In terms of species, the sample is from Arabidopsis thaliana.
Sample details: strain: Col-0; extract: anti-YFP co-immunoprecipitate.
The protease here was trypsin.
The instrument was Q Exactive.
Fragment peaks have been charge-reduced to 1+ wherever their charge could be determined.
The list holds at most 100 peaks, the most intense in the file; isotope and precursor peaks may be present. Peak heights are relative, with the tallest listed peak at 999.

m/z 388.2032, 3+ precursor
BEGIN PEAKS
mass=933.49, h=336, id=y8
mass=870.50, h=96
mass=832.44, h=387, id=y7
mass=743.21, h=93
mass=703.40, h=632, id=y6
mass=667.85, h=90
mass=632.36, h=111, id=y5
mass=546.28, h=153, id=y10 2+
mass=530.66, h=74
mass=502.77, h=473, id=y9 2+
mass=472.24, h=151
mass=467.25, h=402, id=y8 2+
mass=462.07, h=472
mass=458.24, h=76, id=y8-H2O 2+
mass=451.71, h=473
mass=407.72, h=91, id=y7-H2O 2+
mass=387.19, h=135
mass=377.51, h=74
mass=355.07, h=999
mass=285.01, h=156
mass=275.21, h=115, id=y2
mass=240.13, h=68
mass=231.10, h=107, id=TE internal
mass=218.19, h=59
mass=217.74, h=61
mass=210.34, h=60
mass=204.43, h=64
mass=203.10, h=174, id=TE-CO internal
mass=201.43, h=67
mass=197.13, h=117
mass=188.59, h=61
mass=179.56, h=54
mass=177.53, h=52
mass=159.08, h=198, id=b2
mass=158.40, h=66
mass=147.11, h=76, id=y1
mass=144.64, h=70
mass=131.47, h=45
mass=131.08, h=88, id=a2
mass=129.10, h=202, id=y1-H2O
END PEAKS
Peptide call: ASATEAEVEKK [99%]
Formula: C48H83N13O20; Theoretical neutral mass: 1161.5877 Da; Precursor mass error: +0.0 ppm; Explained intensity: 50%; Bond coverage: 8 of 10